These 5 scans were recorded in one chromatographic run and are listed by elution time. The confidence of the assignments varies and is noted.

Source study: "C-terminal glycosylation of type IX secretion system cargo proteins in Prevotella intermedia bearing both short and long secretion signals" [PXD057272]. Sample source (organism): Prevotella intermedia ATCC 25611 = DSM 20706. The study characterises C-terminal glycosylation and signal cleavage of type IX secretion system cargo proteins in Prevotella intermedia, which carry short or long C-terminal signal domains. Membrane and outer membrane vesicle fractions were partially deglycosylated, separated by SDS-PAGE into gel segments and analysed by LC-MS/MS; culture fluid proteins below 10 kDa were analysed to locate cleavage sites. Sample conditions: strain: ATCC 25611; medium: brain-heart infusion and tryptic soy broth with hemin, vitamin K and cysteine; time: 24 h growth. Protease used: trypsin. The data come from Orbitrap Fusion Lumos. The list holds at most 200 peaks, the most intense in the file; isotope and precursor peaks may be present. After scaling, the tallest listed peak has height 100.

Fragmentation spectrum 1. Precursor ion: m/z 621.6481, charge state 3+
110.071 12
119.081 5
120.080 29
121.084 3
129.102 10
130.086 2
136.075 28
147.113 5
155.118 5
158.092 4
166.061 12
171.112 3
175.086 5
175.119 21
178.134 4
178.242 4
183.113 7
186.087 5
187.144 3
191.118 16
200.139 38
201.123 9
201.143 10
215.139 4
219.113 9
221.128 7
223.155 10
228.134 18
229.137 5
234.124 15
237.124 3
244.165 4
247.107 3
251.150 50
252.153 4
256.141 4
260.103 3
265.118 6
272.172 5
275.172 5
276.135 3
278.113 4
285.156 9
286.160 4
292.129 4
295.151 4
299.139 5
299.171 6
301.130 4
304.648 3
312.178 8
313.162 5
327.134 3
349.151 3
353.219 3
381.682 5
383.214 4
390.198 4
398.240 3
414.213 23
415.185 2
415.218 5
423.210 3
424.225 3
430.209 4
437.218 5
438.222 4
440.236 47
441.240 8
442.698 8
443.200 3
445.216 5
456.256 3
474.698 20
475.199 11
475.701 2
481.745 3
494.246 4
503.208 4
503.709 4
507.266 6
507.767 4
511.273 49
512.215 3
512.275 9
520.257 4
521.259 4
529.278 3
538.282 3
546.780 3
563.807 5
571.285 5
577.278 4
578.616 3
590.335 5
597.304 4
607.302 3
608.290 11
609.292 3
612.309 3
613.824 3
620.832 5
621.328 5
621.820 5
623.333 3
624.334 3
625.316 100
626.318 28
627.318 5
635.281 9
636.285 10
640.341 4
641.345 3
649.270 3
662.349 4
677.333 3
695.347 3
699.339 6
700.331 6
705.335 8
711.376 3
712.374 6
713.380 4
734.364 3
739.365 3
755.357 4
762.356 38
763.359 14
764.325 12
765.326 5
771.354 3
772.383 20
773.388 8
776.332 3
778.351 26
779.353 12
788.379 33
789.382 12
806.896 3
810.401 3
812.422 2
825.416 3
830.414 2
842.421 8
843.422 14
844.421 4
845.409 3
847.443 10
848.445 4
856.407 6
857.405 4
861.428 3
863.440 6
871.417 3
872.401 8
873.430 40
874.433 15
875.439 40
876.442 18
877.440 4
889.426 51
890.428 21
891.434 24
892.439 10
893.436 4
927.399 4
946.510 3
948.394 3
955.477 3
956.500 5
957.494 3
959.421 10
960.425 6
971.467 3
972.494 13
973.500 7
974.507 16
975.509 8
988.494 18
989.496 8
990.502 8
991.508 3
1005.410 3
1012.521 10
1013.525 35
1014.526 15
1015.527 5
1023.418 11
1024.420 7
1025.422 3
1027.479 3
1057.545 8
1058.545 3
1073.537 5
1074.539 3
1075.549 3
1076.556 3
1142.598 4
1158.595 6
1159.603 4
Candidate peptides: none found

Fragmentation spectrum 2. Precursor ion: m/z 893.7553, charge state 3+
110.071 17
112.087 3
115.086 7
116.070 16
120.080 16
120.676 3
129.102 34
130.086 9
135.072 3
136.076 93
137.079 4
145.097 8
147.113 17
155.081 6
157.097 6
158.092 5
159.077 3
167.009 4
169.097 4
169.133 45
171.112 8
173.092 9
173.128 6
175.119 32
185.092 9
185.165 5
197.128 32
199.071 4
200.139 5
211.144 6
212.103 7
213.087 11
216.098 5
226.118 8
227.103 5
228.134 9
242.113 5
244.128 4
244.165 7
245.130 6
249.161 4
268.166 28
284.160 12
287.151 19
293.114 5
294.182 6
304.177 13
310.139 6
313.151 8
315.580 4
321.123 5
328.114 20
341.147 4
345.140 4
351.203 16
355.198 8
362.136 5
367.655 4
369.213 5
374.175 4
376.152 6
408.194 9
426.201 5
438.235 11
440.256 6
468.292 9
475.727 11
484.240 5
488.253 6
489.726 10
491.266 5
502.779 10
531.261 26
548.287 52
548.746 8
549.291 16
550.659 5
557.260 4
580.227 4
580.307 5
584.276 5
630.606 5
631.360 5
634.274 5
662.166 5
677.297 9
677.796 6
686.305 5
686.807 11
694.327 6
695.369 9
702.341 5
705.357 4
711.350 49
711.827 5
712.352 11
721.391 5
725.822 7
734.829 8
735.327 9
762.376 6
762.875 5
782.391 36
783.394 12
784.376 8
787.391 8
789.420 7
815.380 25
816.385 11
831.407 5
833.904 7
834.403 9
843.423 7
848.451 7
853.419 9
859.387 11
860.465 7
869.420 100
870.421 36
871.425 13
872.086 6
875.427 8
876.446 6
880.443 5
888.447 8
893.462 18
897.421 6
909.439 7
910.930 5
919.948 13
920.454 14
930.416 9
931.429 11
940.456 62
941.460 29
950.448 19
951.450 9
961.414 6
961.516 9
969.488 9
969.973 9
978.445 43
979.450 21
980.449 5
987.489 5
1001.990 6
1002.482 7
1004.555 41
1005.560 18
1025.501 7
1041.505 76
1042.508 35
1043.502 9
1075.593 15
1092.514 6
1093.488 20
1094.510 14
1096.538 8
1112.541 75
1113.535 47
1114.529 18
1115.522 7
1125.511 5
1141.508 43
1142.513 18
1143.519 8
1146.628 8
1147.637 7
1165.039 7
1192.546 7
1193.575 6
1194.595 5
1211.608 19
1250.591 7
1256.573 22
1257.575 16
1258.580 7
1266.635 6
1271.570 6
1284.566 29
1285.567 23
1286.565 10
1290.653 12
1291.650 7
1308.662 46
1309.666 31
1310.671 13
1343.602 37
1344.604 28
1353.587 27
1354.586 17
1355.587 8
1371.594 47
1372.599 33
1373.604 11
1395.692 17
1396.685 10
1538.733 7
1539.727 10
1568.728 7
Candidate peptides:
1) FRPNEGNYYESPIATASAYPLM(+31.99)R (85%)
2) something else (15%)
Annotated peaks: y7 = 869.420, imm Y = 136.076, y9 = 1041.505, y10 = 1112.541, y8 = 940.456, y4 = 548.287, y5 = 711.350, y10 iso1 = 1113.535, b8 = 978.445, b9 = 1141.508, y7 iso1 = 870.421, y6 = 782.391, y9 iso1 = 1042.508, y1 = 175.119, y8 iso1 = 941.460, y4-NH3 = 531.261, b7 = 815.380, b8 iso1 = 979.450, a8 = 950.448, b2-NH3 = 287.151, y10 iso2 = 1114.529, b9 iso1 = 1142.513, y4 iso1 = 549.291, imm F = 120.080, b2 = 304.177, y7 iso2 = 871.425, y6 iso1 = 783.394, y5 iso1 = 712.352, b7 iso1 = 816.385, b8 2+ = 489.726, int. AT = 173.092, int. SP = 185.092, b7 2+ = 408.194, a8 iso1 = 951.450, y9 iso2 = 1043.502, y3 2+ = 226.118, b9 iso2 = 1143.519, int. AT-CO = 145.097, a7 = 787.391, int. PN = 212.103, int. SP-CO = 157.097, int. PI = 211.144, int. AT-H2O = 155.081, y5-NH3 = 694.327, b8-NH3 = 961.414, int. SPIA = 369.213, int. YE = 293.114, b8 iso2 = 980.449, y2-NH3 = 321.123, y1-NH3 = 158.092, int. PNE = 341.147, y13 2+ = 705.357, int. ATA = 244.128, int. PLM(+31.99) = 374.175, imm Y iso1 = 137.079, int. AS = 159.077, imm R-NH3 = 112.087

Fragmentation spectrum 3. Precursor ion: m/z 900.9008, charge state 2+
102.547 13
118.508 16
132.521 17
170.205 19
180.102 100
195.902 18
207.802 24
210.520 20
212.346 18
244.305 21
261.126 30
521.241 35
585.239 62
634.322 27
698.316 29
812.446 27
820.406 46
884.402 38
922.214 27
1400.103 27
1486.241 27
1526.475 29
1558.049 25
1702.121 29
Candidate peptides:
1) LM(+15.99)NDADLQWLGMM(+31.99)SK (20%)
2) LM(+15.99)NDADLQWLGM(+31.99)MSK (20%)
3) something else (60%)
Annotated peaks, taking the likeliest candidate: y5 = 585.239, y7 = 884.402, b2 = 261.126, y6 = 698.316

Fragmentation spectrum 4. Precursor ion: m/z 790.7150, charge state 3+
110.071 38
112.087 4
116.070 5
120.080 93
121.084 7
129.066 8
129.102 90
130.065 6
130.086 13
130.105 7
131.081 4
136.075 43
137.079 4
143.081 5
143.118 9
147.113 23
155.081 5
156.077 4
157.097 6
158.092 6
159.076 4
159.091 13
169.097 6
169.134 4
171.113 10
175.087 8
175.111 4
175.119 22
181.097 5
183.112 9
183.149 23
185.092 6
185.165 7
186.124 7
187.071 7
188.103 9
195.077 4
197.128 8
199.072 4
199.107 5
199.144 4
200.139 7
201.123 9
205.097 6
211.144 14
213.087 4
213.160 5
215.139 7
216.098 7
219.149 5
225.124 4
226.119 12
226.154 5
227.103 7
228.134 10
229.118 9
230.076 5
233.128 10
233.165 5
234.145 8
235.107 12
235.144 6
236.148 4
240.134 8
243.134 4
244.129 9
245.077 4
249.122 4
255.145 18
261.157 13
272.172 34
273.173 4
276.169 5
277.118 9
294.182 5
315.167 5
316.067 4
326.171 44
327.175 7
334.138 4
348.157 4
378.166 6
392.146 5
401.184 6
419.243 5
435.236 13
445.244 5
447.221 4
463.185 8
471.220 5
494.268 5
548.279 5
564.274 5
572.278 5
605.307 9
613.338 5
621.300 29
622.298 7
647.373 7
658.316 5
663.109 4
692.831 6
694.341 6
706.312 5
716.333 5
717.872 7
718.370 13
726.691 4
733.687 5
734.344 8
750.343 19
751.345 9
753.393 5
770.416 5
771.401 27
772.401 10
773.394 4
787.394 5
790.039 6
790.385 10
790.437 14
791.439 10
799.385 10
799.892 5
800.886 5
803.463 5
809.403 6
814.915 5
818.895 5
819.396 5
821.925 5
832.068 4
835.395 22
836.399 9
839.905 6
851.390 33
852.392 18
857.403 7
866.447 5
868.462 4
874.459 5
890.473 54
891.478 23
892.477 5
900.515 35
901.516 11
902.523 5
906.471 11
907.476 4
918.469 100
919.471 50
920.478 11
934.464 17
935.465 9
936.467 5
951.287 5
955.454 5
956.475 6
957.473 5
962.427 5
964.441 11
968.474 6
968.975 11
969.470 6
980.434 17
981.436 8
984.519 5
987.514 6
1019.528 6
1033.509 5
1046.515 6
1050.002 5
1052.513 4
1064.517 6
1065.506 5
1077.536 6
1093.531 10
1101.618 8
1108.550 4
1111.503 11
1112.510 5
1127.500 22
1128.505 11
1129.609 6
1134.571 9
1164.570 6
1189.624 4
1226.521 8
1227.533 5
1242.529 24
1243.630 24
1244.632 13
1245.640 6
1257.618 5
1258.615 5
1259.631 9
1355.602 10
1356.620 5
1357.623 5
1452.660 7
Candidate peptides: no confident match

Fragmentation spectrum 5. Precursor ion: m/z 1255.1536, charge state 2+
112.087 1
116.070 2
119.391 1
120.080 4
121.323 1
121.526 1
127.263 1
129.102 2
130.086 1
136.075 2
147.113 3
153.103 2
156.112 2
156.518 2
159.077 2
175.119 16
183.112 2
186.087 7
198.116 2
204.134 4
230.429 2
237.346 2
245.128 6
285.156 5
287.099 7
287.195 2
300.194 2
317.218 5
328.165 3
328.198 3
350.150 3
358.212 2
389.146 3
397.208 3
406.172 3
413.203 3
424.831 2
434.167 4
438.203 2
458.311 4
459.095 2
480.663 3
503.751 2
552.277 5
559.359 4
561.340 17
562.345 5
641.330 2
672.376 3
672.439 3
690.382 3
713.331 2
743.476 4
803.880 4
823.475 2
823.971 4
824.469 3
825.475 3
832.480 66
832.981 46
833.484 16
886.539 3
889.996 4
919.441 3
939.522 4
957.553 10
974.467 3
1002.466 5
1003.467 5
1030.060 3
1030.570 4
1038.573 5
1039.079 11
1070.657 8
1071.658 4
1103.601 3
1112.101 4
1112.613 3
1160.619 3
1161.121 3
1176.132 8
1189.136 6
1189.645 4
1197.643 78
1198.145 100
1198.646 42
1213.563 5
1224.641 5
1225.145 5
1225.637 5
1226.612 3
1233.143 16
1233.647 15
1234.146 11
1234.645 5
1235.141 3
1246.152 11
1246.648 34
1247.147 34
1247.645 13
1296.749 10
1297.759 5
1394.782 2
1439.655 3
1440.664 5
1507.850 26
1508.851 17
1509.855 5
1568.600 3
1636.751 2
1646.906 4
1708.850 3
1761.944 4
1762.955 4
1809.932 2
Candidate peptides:
1) DGNFPTVDRPNPEIAE(+14.02)ALTLGLR (90%)
Annotated peaks: y22 2+ iso1 = 1198.145, y22 2+ = 1197.643, y15 2+ = 832.480, y15 2+ iso1 = 832.981, y22 2+ iso2 = 1198.646, p-NH3 2+ iso1 = 1247.147, p-NH3 2+ = 1246.648, y14 = 1507.850, y14 iso1 = 1508.851, y15 2+ iso2 = 833.484, y1 = 175.119, p-NH3 2+ iso2 = 1247.645, p-H2O 2+ = 1246.152, y19 2+ iso1 = 1039.079, y12 = 1296.749, y10 = 1070.657, b3 = 287.099, int. FP = 245.128, y22-NH3 2+ = 1189.136, y19 2+ = 1038.573, y14 iso2 = 1509.855, b9 = 1002.466, b11 = 1213.563, b13 iso1 = 1440.664, y12 iso1 = 1297.759, b9 iso1 = 1003.467, y10 iso1 = 1071.658, y16 2+ = 889.996, y15-NH3 2+ = 823.971, b15-NH3 2+ = 803.880, y15-NH3 = 1646.906, y22-NH3 2+ iso1 = 1189.645, y17 2+ = 939.522, y19-NH3 2+ iso1 = 1030.570, y4 = 458.311, y16-NH3 iso1 = 1762.955, y16-NH3 = 1761.944, imm F = 120.080, y20 2+ = 1112.101, y7 = 743.476, y5 = 559.359, b4 = 434.167, y21-NH3 2+ iso1 = 1161.121, b13 = 1439.655, int. PTVD = 413.203, y3-NH3 = 328.198, y15-NH3 2+ iso1 = 824.469, y8 = 886.539, y21-NH3 2+ = 1160.619, b17 2+ = 919.441, a4 = 406.172, y19-NH3 2+ = 1030.060, a9 = 974.467, y6 = 672.439, y20-NH3 2+ = 1103.601, b7-H2O = 713.331, y15-H2O 2+ = 823.475, imm R-NH3 = 112.087